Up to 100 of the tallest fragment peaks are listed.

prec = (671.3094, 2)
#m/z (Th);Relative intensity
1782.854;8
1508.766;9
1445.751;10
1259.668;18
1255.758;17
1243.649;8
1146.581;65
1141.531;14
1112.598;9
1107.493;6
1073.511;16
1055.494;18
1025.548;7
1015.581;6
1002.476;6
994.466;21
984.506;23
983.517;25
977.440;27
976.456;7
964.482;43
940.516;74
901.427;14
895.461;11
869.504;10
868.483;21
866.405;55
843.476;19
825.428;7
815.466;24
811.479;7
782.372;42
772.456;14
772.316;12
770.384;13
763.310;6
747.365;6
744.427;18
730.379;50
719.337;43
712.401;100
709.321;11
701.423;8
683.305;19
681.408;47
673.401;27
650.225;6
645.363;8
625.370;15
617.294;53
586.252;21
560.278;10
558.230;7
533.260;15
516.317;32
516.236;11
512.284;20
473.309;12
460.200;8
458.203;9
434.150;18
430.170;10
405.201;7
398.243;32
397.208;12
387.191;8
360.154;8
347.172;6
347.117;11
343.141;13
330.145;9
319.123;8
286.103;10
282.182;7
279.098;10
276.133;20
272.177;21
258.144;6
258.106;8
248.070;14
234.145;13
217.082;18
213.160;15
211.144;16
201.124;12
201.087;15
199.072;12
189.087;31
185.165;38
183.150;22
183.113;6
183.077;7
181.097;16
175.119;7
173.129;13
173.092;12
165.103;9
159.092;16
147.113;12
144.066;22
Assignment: EAFQFWQEEK
Conf.: high
Mods: none
Calculated monoisotopic mass: 1340.6037 Da
Mass error: +0.4 ppm
Intensity explained: 16%
Neutral mass: 1340.604 Da
Ion assignments: 147.113 y1, 159.092 imm W, 173.092 a2, 183.077 b2-H2O, 201.087 b2, 258.144 y2-H2O, 330.145 b3-H2O, 387.191 y3-H2O, 405.201 y3, 458.203 b4-H2O, 516.236 y4-NH3, 533.260 y4, 719.337 y5, 866.405 y6, 976.456 y7-H2O, 977.440 y7-NH3, 994.466 y7, 1141.531 y8

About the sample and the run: Organism of origin: Enterobacter cloacae. Experimental condition: strain: ATCC 23355; material: cell lysate; extract: streptavidin enrichment of click-labelled proteins. Proteins were cut into peptides with trypsin. Acquisition instrument: Q Exactive Plus. Charge deconvolution was applied to those fragments whose charge was readable.